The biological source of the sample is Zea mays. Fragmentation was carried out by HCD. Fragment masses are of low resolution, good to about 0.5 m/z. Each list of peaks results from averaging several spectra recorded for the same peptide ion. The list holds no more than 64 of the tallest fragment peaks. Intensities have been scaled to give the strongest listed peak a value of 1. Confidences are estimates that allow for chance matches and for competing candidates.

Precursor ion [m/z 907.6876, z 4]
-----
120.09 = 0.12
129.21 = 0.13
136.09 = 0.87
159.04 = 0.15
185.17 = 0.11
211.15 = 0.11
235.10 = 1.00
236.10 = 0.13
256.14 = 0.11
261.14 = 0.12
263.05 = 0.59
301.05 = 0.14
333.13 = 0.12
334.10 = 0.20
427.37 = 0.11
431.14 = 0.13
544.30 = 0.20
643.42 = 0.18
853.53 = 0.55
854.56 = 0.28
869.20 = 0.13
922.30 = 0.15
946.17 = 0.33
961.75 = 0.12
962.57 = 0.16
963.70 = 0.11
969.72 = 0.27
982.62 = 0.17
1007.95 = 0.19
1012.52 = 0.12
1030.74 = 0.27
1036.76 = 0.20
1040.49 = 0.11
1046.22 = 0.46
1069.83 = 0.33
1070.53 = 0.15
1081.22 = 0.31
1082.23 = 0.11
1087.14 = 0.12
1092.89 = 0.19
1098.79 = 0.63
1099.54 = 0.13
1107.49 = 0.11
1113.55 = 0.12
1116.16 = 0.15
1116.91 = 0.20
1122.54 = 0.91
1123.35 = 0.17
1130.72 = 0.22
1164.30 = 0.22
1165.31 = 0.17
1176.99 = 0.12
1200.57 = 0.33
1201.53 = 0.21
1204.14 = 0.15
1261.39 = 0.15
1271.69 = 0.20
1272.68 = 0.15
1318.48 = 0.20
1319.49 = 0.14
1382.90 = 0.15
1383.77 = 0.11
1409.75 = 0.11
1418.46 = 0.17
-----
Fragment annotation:
* 120.09 = imm. F
* 136.09 = imm. Y
* 159.04 = imm. W
* 235.10 = a2
* 263.05 = b2
* 334.10 = b3
* 427.37 = y8++
* 431.14 = y4
* 544.30 = y5
* 643.42 = y6
* 853.53 = y8
* 854.56 = y8 M+1
* 869.20 = y16++
* 946.17 = y25+++ or b17++
* 982.62 = y9
* 1030.74 = y18++
* 1046.22 = y28+++
* 1069.83 = y29+++
* 1081.22 = y19++
* 1098.79 = y30+++
* 1107.49 = b11
* 1113.55 = y10
* 1122.54 = y31+++
* 1130.72 = y20++
* 1176.99 = y32+++
* 1200.57 = y11
* 1201.53 = y11 M+1
* 1204.14 = y21++
* 1261.39 = y22++
* 1271.69 = y12
* 1272.68 = y12 M+1
* 1318.48 = y23++
* 1409.75 = y25-H2O++
Sequence: VYASANDAAEN(deam)NFVTHWLNTHASMEPIVIAANR
Conf.: low, 45%
Other candidates: VYASAN(deam)DAAENNFVTHWLNTHASMEPIVIAANR, very low, 30%; VYASANDAAENN(deam)FVTHWLNTHASMEPIVIAANR, very low, 15%